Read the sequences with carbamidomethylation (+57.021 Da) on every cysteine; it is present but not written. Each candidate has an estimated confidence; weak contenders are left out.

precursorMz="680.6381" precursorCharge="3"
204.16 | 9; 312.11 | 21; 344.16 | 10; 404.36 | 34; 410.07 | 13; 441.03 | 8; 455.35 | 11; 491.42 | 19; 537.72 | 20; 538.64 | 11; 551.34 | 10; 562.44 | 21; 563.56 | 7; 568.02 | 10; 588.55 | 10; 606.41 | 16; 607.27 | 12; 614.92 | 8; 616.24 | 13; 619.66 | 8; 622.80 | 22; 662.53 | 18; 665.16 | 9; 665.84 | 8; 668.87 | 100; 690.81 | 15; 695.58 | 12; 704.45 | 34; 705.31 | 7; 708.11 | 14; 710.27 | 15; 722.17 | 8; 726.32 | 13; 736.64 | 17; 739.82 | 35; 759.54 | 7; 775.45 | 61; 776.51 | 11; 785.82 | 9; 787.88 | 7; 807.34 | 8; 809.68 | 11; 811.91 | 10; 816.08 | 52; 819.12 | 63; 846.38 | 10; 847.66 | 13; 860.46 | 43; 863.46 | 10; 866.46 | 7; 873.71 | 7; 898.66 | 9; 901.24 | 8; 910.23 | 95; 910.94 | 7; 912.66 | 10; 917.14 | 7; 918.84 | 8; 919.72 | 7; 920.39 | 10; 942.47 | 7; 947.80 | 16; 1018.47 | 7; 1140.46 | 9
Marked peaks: 204.16 y2, 404.36 y4, 410.07 b5, 491.42 y5, 562.44 y6, 563.56 y6 iso1, 668.87 b17 2+, 695.58 b18-H2O 2+, 704.45 y8, 705.31 y8 iso1, 739.82 b19 2+, 816.08 y20 2+, 819.12 b21 2+, 860.46 b22-H2O 2+, 898.66 b24-H3PO4 2+, 910.23 b23-H2O 2+, 947.80 b24 2+, 1018.47 b13-H2O
Match: S[Phospho]GGGAGPGPGSSSSAAAAAASTVGK (high)
Modified residues: phosphorylation on S1; Formula: C78H131N26O36P; Theoretical neutral mass: 2038.8957 Da; Precursor error: -1.6 ppm; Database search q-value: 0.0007; Residues the ladder does not order: S1-A5, G6-A17, T22-V23

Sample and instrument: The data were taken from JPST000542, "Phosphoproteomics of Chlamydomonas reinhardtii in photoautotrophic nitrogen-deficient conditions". The sample: organism: Chlamydomonas reinhardtii; material: cells; medium: photoautotrophic, nitrogen-deficient, air with 5% CO2. Digestion: trypsin. These spectra were measured on LTQ Orbitrap. Fragments were measured at unit resolution, so match them within 0.5 m/z.